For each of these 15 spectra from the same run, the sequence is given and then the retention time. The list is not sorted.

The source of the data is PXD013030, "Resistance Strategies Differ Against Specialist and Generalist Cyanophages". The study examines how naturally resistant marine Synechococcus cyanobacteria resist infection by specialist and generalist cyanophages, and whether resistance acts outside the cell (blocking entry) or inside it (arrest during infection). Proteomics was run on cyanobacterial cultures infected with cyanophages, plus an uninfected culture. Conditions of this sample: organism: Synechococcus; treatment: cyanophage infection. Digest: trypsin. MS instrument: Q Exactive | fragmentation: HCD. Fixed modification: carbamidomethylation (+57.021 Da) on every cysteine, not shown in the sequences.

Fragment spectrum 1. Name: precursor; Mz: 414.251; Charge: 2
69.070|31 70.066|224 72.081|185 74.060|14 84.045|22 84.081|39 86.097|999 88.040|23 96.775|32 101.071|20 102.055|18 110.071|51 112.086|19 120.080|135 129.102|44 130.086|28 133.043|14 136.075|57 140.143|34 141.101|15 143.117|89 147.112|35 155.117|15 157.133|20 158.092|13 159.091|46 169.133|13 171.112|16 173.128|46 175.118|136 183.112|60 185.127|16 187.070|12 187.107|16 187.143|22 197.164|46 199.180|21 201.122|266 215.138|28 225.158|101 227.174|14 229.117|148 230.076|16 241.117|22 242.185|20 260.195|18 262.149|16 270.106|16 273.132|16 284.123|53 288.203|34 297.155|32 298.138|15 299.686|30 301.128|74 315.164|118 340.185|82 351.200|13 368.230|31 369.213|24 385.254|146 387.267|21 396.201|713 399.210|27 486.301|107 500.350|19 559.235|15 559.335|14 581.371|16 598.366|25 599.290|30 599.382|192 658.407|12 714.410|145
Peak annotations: 86.097 [imm L/I], 201.122 [a2], 70.066 [imm P], 599.382 [y5], 229.117 [b2], 385.254 [y3], 714.410 [y6], 175.118 [y1], 486.301 [y4], 288.203 [y2], 368.230 [y3-17], 215.138 [LT internal], 88.040 [imm D], 187.143 [LT-28 internal], 112.086 [imm R-17], 581.371 [y5-18], 74.060 [imm T], 158.092 [y1-17]
Call: IDLTPLR
P(correct): 99%
Also possible: nothing close
Retention time: 132.3 min

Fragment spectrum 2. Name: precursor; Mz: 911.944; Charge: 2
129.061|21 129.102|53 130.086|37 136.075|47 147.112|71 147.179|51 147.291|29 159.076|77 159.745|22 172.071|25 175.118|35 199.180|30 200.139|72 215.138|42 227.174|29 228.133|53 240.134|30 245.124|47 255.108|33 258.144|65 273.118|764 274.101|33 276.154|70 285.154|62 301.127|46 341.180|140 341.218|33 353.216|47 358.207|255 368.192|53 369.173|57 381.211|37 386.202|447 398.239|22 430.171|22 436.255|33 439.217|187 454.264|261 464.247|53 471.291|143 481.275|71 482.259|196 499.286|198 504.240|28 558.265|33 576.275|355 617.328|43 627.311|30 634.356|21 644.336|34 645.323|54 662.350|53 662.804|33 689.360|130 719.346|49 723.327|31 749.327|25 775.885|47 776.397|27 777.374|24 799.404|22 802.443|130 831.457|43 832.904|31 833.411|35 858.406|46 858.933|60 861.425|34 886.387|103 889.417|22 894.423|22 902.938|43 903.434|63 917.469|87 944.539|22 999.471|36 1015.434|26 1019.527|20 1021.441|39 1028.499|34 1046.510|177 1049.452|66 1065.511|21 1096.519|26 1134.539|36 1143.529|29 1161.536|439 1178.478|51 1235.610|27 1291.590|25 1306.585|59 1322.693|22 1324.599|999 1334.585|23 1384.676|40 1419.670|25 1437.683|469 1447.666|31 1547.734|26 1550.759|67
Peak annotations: 1324.599 [y10], 273.118 [b3], 1437.683 [y11], 386.202 [b4], 1161.536 [y9], 576.275 [y4], 358.207 [a4], 499.286 [b5], 482.259 [b5-17], 439.217 [y3], 1046.510 [y8], 471.291 [a5], 802.443 [y6], 689.360 [y5], 917.469 [y7], 159.076 [b2], 200.139 [NL-28 internal], 481.275 [b5-18], 147.112 [y1], 276.154 [y2], 1550.759 [y12], 258.144 [y2-18], 903.434 [prec-17^2], 285.154 [GNL internal], 1306.585 [y10-18], 369.173 [b4-17], 645.323 [b6-17], 662.350 [b6], 228.133 [NL internal], 129.102 [y1-18], 368.192 [b4-18], 719.346 [y11^2], 245.124 [a3], 775.885 [y12^2], 136.075 [imm Y], 301.127 [HY internal], 902.938 [prec-18^2], 1384.676 [b12], 1021.441 [b9], 130.086 [y1-17], 833.411 [y13^2 M+1], 644.336 [b6-18], 1028.499 [y8-18], 861.425 [y14^2], 558.265 [y4-18], 255.108 [b3-18], 662.804 [y10^2], 341.218 [NLL internal], 832.904 [y13^2], 199.180 [LL-28 internal], 227.174 [LL internal], 1143.529 [y9-18], 1547.734 [b13], 1419.670 [y11-18], 172.071 [GN internal], 777.374 [b7], 398.239 [GNLL internal], 430.171 [HYE internal], 634.356 [a6]
Call: TGNLLYDEDLLHYEK
P(correct): 99%
Also possible: nothing close
Retention time: 171.4 min

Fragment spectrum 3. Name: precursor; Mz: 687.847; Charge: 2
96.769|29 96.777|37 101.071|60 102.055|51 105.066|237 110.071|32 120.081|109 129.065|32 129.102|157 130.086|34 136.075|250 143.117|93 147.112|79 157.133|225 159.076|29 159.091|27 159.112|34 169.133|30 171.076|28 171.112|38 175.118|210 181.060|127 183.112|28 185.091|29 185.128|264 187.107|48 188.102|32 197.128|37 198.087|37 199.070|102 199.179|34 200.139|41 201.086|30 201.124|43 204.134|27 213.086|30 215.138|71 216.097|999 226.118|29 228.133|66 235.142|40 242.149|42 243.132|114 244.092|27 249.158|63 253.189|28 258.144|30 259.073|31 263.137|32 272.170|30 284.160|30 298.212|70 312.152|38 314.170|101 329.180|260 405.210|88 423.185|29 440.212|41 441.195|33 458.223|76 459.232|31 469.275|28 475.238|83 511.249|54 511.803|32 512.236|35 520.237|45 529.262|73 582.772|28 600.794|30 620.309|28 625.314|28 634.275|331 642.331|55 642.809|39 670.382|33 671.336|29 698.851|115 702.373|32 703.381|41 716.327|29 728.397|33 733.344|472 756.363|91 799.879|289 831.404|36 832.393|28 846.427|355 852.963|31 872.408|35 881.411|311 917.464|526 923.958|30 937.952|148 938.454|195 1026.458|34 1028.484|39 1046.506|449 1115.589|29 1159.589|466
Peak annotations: 216.097 [b2], 917.464 [y8], 733.344 [y6], 1159.589 [y10], 1046.506 [y9], 846.427 [y7], 634.275 [y5], 185.128 [AL internal], 329.180 [b3], 157.133 [AL-28 internal], 175.118 [y1], 243.132 [LE internal], 199.070 [b2-17], 314.170 [LEA internal], 405.210 [y3], 458.223 [b4], 529.262 [b5], 215.138 [LE-28 internal], 101.071 [imm Q], 511.249 [b5-18], 102.055 [imm E], 520.237 [y4], 242.149 [QL internal], 440.212 [b4-18], 312.152 [b3-17], 198.087 [b2-18], 512.236 [b5-17], 441.195 [b4-17], 188.102 [a2], 459.232 [y8^2], 201.086 [EA internal], 625.314 [b6-17]
Call: SQLEALVNDTER
P(correct): 99%
Also possible: nothing close
Retention time: 144.9 min

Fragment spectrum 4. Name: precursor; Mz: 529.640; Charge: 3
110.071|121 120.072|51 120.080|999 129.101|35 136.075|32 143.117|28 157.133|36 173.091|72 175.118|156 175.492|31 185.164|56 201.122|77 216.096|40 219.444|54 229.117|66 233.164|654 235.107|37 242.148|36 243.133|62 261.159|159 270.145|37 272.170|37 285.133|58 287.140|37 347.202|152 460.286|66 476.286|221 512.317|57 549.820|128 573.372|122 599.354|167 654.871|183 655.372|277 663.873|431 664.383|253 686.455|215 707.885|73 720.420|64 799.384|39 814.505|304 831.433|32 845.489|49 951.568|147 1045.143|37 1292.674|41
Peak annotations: 120.080 [imm F], 233.164 [a2], 663.873 [y11^2], 814.505 [y7], 655.372 [y11-17^2], 476.286 [y8^2], 686.455 [y6], 654.871 [y11-18^2], 599.354 [y10^2], 261.159 [b2], 175.118 [y1], 347.202 [y3], 951.568 [y8], 549.820 [y9^2], 573.372 [y5], 110.071 [imm H], 201.122 [EV-28 internal], 173.091 [TA internal], 229.117 [EV internal], 460.286 [y4], 720.420 [y12^2], 243.133 [LE internal], 285.133 [FH internal], 242.148 [QL internal]
Call: FLEVFHQLLITAR
P(correct): 99%
Also possible: nothing close
Retention time: 214.2 min

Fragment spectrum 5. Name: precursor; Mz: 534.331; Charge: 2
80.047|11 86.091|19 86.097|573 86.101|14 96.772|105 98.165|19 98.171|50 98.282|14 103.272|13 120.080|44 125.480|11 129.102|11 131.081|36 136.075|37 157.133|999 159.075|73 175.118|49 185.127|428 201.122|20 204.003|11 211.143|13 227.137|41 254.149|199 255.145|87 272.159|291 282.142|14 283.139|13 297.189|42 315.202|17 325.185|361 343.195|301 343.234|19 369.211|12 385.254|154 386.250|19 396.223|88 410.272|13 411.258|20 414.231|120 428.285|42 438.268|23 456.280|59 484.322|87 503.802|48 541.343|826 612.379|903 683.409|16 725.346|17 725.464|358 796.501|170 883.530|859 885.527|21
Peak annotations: 157.133 [a2], 612.379 [y6], 883.530 [y9], 541.343 [y5], 86.097 [imm L/I], 185.127 [b2], 325.185 [b4-18], 725.464 [y7], 343.195 [b4], 272.159 [b3], 254.149 [b3-18], 385.254 [y3], 484.322 [y4], 255.145 [y2-17], 159.075 [SA internal], 456.280 [b5], 175.118 [y1], 428.285 [a5], 131.081 [SA-28 internal], 438.268 [b5-18], 201.122 [IS internal], 315.202 [a4], 683.409 [b8], 211.143 [LP internal]
Call: AISALAGVLPR
P(correct): 99%
Also possible: nothing close
Retention time: 166.5 min

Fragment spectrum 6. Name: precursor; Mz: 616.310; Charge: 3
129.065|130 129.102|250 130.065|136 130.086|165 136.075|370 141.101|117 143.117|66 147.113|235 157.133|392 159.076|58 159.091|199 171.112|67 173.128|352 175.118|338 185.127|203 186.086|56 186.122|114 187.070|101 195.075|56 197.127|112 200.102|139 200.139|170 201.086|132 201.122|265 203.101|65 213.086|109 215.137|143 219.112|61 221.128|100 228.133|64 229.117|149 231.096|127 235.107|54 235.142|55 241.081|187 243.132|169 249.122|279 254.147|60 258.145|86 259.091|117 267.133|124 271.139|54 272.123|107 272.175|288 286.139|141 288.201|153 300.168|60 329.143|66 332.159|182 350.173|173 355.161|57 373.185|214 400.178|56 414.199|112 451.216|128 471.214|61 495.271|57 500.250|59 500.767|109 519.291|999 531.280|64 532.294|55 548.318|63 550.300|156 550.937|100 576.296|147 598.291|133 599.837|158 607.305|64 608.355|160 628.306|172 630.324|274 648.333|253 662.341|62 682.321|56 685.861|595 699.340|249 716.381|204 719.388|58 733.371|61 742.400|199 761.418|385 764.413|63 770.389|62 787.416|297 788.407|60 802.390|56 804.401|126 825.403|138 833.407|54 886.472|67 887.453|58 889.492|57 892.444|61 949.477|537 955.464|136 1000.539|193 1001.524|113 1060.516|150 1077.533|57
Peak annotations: 519.291 [y4], 949.477 [y8], 761.418 [y6], 272.175 [a2], 630.324 [y5-18], 648.333 [y5], 129.102 [y1-18], 699.340 [b6], 147.113 [y1], 373.185 [PFQ internal], 159.091 [imm W], 628.306 [b5], 130.086 [y1-17], 1060.516 [y9-17], 955.464 [b9], 258.145 [y2-17], 329.143 [AEQ internal], 770.389 [b7], 892.444 [y7], 300.168 [b2], 500.250 [b4], 1077.533 [y9], 682.321 [b6-17], 400.178 [AEQA internal], 271.139 [QAA internal]
Call: WIAEQAAQGMLEPFQK
P(correct): 99%
Also possible: nothing close
Retention time: 202.0 min

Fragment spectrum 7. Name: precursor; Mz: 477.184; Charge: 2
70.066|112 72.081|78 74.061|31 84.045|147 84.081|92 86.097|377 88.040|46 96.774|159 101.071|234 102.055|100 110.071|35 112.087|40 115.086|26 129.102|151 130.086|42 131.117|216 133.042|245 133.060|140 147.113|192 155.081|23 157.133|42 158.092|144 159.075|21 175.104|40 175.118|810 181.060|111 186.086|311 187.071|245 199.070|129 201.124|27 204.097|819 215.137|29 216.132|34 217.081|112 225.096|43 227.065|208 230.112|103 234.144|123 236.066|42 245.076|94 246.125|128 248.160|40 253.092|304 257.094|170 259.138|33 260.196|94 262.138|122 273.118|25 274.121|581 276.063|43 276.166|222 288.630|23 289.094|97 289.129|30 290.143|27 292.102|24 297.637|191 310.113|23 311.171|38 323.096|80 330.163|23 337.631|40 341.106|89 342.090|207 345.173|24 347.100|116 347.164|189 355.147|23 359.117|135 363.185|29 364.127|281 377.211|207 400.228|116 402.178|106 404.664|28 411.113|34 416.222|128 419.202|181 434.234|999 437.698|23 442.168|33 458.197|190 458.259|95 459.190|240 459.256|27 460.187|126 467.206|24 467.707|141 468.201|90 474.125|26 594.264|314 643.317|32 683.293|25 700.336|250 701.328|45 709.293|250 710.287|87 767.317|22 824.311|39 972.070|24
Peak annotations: 434.234 [y4], 175.118 [y1], 594.264 [y5], 709.293 [y6], 133.042 [imm C(cam)], 276.166 [y2], 227.065 [b2-18], 377.211 [y3], 342.090 [b3-18], 297.637 [y5^2], 84.045 [imm E-18], 158.092 [y1-17], 416.222 [y4-18], 217.081 [a2], 102.055 [a1], 245.076 [b2], 88.040 [imm D], 112.087 [imm R-17], 824.311 [y7], 259.138 [y2-17], 74.061 [imm T], 355.147 [y6^2], 288.630 [y5-18^2]
Call: EDDCGTTR
P(correct): 99%
Also possible: nothing close
Retention time: 44.5 min

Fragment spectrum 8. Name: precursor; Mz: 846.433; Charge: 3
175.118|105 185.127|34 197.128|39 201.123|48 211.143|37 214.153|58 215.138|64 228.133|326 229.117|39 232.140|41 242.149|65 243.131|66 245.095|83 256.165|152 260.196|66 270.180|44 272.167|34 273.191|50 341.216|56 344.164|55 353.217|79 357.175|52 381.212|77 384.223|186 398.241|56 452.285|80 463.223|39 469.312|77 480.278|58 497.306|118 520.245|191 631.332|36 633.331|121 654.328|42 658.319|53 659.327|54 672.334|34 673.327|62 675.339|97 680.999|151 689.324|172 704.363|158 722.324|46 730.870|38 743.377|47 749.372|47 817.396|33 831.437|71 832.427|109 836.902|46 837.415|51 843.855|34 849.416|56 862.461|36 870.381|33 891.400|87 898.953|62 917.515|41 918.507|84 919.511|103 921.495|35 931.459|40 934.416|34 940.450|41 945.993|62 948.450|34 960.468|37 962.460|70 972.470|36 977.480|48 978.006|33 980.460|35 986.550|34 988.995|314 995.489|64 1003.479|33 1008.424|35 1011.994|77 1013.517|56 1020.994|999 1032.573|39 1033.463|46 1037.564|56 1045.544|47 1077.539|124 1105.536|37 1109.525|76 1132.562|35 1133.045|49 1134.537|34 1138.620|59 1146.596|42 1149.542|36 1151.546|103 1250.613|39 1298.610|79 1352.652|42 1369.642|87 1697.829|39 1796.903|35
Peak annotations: 1020.994 [y19^2], 988.995 [y19-64^2], 384.223 [b4], 689.324 [y6], 256.165 [b3], 1077.539 [y20^2], 497.306 [b5], 1151.546 [y10], 1369.642 [y12], 1298.610 [y11], 469.312 [a5], 1011.994 [y19-18^2], 260.196 [y2], 898.953 [y17^2], 480.278 [b5-17], 341.216 [VQI internal], 849.416 [y16^2], 344.164 [PM(+15.99)V internal], 1133.045 [y21-17^2], 1045.544 [y20-64^2], 931.459 [y8], 1697.829 [y16], 972.470 [y18^2], 1132.562 [y21-18^2], 1796.903 [y17], 1134.537 [y10-17]
Call: GVVQIPM(+15.99)VGGTIAFGYNKPGCDLK
P(correct): 99%
Also possible: nothing close
Retention time: 182.4 min

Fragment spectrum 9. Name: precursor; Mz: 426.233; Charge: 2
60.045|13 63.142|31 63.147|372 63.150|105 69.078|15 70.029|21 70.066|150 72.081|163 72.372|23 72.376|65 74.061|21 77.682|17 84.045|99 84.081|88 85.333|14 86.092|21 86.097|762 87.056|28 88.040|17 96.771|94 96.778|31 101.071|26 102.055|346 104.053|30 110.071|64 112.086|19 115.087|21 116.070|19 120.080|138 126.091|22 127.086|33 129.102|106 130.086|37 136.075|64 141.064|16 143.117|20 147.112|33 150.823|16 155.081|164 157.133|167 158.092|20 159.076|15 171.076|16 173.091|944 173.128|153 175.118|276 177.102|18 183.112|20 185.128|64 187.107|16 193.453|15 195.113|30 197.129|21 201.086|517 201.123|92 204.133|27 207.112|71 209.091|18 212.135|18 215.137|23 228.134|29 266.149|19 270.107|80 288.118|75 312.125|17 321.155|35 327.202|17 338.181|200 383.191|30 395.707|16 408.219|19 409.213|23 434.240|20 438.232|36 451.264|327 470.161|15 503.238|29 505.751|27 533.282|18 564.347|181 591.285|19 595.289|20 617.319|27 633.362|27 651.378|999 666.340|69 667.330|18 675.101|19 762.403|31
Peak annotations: 651.378 [y5], 173.091 [a2], 86.097 [imm L/I], 201.086 [b2], 102.055 [imm E], 451.264 [y3], 175.118 [y1], 338.181 [y2], 564.347 [y4], 173.128 [SL-28 internal], 84.045 [imm E-18], 201.123 [SL internal], 270.107 [b3-18], 288.118 [b3], 136.075 [imm Y], 321.155 [y2-17], 762.403 [y6-18], 383.191 [b4-18], 633.362 [y5-18], 158.092 [y1-17], 434.240 [y3-17], 183.112 [SL-18 internal], 112.086 [imm R-17], 60.045 [imm S]
Call: AESLLYR
P(correct): 99%
Also possible: nothing close
Retention time: 103.5 min

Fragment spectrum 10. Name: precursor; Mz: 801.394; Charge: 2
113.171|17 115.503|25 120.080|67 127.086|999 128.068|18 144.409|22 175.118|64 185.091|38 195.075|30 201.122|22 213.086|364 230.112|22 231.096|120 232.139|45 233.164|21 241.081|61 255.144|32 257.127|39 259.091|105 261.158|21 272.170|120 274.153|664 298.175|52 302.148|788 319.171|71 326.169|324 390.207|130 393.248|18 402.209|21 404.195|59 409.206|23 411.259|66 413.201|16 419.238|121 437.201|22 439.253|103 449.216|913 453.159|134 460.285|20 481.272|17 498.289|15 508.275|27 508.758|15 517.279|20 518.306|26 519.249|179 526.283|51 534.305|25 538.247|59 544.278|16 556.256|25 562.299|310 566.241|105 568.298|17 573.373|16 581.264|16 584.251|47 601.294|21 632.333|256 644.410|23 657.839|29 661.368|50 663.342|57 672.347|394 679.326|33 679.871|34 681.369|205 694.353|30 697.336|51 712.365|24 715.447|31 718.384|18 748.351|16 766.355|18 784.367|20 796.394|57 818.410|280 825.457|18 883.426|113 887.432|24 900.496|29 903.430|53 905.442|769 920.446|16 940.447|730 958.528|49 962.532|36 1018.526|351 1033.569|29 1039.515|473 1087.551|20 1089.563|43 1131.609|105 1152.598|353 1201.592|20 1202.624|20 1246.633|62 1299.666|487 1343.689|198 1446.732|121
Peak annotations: 905.442 [y8], 672.347 [y12^2], 1018.526 [y9], 326.169 [PDL internal], 818.410 [y7], 632.333 [y6], 1343.689 [y12], 519.249 [y5], 453.159 [b4-18], 390.207 [y4], 231.096 [a2], 1131.609 [y10], 259.091 [b2], 566.241 [b5-18], 439.253 [PDLL internal], 319.171 [y3], 175.118 [y1], 1246.633 [y11], 241.081 [b2-18], 663.342 [y12-18^2], 526.283 [PDLLS internal], 697.336 [b6], 584.251 [b5], 232.139 [y2], 679.326 [b6-18], 556.256 [a5], 887.432 [y8-18], 712.365 [PDLLSW internal], 784.367 [b7], 766.355 [b7-18]
Call: EEPDLLSWLEASGR
P(correct): 99%
Also possible: nothing close
Retention time: 229.0 min

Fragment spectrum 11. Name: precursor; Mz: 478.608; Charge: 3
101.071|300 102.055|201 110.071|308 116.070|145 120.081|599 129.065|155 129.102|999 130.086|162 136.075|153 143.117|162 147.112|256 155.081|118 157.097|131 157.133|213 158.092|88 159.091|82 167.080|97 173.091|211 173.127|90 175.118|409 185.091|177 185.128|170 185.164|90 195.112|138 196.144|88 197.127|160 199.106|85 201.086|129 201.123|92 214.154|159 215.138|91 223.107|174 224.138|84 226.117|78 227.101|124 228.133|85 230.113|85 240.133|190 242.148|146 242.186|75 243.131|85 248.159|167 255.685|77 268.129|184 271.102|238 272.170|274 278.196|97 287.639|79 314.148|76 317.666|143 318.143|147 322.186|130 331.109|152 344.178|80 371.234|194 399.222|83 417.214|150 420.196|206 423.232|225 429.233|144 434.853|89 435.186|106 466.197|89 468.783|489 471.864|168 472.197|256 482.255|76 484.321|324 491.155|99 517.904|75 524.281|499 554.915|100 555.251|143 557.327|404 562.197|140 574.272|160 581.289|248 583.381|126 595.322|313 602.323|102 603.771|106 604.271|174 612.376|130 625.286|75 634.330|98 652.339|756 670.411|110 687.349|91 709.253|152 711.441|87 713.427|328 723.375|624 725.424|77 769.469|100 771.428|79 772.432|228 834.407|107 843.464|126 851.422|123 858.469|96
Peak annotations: 652.339 [y6], 723.375 [y7], 120.081 [imm F], 524.281 [y4], 175.118 [y1], 595.322 [y5], 101.071 [imm Q], 423.232 [y3], 102.055 [imm E], 417.214 [y8-18^2], 317.666 [y6-18^2], 322.186 [y2], 583.381 [b5], 851.422 [y8], 834.407 [y8-17], 634.330 [y6-18], 158.092 [y1-17], 711.441 [b6], 230.113 [GAT internal], 242.186 [b2]
Call: IKELVQAGATTFR
P(correct): 99%
Also possible: nothing close
Retention time: 118.4 min

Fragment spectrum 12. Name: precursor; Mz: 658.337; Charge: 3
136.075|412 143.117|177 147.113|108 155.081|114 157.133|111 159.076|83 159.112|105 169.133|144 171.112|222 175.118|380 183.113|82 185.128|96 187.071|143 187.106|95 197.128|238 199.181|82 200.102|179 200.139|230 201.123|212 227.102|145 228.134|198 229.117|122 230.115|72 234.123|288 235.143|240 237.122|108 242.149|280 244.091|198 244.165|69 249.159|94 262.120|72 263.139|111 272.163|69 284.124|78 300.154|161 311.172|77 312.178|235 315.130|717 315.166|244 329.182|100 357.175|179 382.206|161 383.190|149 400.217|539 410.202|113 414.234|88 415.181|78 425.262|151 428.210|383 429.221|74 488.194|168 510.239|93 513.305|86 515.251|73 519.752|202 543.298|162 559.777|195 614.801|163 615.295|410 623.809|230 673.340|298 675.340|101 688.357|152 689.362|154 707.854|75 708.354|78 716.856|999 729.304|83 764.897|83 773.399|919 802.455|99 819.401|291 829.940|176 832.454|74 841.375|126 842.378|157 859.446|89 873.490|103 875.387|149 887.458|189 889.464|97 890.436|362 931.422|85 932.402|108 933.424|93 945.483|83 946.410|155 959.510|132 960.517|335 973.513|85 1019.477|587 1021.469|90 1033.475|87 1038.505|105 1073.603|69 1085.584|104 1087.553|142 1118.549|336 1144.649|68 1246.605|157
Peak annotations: 716.856 [y12^2], 773.399 [y13^2], 315.130 [b4], 1019.477 [y8], 400.217 [a5], 615.295 [y10-17^2], 428.210 [b5], 175.118 [y1], 890.436 [y7], 1118.549 [y9], 673.340 [y11^2], 819.401 [y6], 315.166 [SVQ internal], 312.178 [y2], 623.809 [y10^2], 200.139 [VQ-28 internal], 201.123 [IS internal], 244.091 [GAD internal], 228.134 [VQ internal], 559.777 [y9^2], 887.458 [y15^2], 357.175 [QVE internal], 200.102 [b3], 829.940 [y14^2], 614.801 [y10-18^2], 300.154 [ADI internal], 1246.605 [y10], 425.262 [y3], 187.071 [AD internal], 229.117 [DI internal], 410.202 [y6^2], 159.112 [SV-28 internal], 187.106 [SV internal], 510.239 [y8^2], 414.234 [SVQV internal], 159.076 [AD-28 internal], 183.113 [IS-18 internal], 708.354 [y12-18^2 M+1], 707.854 [y12-18^2]
Call: AGADIISVQVEACPHLHR
P(correct): 99%
Also possible: nothing close
Retention time: 138.1 min

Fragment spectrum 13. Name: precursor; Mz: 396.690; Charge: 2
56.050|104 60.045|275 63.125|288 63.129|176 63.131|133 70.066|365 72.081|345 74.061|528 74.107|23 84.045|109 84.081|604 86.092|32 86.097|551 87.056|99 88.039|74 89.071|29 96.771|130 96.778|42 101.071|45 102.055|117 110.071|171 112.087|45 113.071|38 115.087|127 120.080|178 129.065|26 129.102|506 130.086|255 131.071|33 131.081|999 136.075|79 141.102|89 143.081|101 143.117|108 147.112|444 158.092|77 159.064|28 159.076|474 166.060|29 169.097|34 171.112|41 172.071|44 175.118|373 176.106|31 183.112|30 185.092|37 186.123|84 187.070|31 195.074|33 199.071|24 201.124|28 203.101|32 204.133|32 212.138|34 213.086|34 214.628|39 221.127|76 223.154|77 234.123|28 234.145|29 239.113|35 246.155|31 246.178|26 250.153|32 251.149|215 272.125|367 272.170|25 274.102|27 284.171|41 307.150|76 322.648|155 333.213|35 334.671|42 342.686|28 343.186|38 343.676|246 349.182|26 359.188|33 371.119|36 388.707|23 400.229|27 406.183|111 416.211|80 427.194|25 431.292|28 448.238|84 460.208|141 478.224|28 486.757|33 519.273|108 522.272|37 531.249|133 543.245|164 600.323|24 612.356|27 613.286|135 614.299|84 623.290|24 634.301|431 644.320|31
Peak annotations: 131.081 [a2], 84.081 [imm K-17], 129.102 [y1-18], 159.076 [b2], 147.112 [y1], 634.301 [y6], 72.081 [imm V], 60.045 [a1], 130.086 [y1-17], 519.273 [y5], 448.238 [y4], 88.039 [imm D], 333.213 [y3], 274.102 [b3], 246.178 [y2]
Call: SADADSVK
P(correct): 99%
Also possible: nothing close
Retention time: 46.0 min

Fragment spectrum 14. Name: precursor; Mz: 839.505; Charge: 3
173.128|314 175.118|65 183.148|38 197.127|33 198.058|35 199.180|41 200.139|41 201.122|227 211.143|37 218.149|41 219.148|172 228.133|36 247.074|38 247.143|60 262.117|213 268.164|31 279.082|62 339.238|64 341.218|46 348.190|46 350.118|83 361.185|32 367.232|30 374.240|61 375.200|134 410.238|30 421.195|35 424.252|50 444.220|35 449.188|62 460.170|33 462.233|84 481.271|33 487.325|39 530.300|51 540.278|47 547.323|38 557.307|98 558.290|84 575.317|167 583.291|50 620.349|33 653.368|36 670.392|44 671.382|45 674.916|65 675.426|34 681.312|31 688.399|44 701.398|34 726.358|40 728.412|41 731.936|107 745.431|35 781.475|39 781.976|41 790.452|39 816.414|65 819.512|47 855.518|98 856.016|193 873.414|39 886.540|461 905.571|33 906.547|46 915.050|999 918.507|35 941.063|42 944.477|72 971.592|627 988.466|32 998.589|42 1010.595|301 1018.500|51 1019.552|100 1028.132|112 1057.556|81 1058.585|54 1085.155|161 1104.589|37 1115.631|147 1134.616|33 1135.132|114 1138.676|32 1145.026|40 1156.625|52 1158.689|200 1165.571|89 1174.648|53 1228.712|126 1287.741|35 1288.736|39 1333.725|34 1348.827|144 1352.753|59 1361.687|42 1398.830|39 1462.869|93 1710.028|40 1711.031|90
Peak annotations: 915.050 [y18^2], 971.592 [y19^2], 886.540 [y17^2], 173.128 [a2], 1010.595 [y10], 201.122 [b2], 262.117 [FN internal], 1158.689 [y22^2], 219.148 [VF-28 internal], 575.317 [b5], 1085.155 [y21^2], 1348.827 [y13], 375.200 [FNL internal], 1028.132 [y20^2], 731.936 [y14^2], 557.307 [b5-18], 1462.869 [y14], 462.233 [b4], 558.290 [b5-17], 674.916 [y13^2], 339.238 [PLK internal], 374.240 [y4], 247.143 [VF internal], 424.252 [PLVN internal], 348.190 [b3], 341.218 [NLL internal], 670.392 [b6-18], 688.399 [b6], 200.139 [y2-18], 218.149 [y2], 781.976 [y15^2 M+1], 781.475 [y15^2], 487.325 [y5], 547.323 [a5], 183.148 [PL-28 internal], 211.143 [PL internal], 228.133 [NL internal], 444.220 [b4-18], 361.185 [VFN internal], 268.164 [LGP internal], 367.232 [GPLV internal]
Call: TVFNLLGPLVNPLKPQAQVLGVAK
P(correct): 99%
Also possible: nothing close
Probable second peptide in the scan: RLPNFFENFPVVLQDEQGIVR (3+, m/z 839.78): 175.118 [y1], 816.414 [y7], 944.477 [y8], 1018.500 [b8], 1057.556 [y9], 1156.625 [y10], 1165.571 [b9], 1352.753 [y12], 1361.687 [b11]
Retention time: 227.6 min

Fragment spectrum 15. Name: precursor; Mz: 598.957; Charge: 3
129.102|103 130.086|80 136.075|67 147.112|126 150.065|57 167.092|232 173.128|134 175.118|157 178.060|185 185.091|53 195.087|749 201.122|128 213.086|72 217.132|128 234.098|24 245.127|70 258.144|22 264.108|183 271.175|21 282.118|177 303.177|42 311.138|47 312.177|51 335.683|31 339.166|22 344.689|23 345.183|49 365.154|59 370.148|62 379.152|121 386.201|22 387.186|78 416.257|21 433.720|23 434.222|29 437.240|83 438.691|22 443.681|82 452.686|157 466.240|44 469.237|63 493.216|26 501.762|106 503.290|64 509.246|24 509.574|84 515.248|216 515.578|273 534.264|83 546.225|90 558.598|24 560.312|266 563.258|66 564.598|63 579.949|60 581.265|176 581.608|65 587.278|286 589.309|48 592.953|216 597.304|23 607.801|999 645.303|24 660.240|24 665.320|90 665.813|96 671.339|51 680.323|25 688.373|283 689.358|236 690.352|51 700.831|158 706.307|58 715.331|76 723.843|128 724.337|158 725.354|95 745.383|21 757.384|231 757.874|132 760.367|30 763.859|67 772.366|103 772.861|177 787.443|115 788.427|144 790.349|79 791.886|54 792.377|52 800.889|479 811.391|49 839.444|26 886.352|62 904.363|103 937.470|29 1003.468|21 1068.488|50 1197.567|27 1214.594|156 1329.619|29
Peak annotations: 607.801 [y10^2], 195.087 [b2], 800.889 [y14^2], 167.092 [a2], 757.384 [y13^2], 515.248 [y4-18], 592.953 [prec-18^3], 264.108 [b3-18], 282.118 [b3], 581.265 [b6], 700.831 [y12^2], 452.686 [b9-18^2], 1214.594 [y10], 173.128 [SL-28 internal], 201.122 [SL internal], 147.112 [y1], 501.762 [y8^2], 129.102 [y1-18], 665.320 [y11^2], 534.264 [y14^3], 437.240 [y7^2], 130.086 [y1-17], 387.186 [y3-17], 213.086 [DP internal], 563.258 [b6-18], 579.949 [y15^3], 791.886 [y14-18^2], 185.091 [DP-28 internal], 792.377 [y14-17^2], 466.240 [b5], 1329.619 [y11], 1197.567 [y10-17], 386.201 [y3-18], 258.144 [y2-18]
Call: GHSLADPDELRAEQEK
P(correct): 99%
Also possible: nothing close
Retention time: 94.1 min